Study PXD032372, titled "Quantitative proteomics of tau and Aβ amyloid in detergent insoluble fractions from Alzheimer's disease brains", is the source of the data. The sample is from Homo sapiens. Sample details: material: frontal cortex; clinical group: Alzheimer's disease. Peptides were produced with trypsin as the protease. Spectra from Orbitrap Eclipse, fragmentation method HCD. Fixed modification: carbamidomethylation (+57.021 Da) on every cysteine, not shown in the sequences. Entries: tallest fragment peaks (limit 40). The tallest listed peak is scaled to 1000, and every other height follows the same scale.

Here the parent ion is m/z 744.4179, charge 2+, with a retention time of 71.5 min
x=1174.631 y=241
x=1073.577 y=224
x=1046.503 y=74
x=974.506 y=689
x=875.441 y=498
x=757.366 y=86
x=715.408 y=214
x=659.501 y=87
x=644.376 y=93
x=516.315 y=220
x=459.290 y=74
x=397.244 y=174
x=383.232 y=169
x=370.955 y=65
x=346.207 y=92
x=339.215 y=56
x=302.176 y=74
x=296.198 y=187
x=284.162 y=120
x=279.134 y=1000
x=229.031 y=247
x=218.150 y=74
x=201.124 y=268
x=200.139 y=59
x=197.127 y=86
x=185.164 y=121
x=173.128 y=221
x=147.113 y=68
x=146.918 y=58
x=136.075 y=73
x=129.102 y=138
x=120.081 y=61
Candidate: ISITVVCAQGLQAK (99%)
Modifications: only the fixed ones
Elemental formula: C64H114N18O20S
Precursor error: +2.3 ppm
Cleavages seen: 12 of 13
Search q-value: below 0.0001
Protein's organism: Homo sapiens
Observed mass: 1486.821 Da
Assigned peaks:
129.10	y1-H2O
147.11	y1
173.13	a2
200.14	y2-H2O
201.12	b2
218.15	y2
296.20	b3-H2O
346.21	y3
397.24	b4-H2O
459.29	y4
516.32	y5
644.38	y6
715.41	y7
875.44	y8
974.51	y9
1073.58	y10
1174.63	y11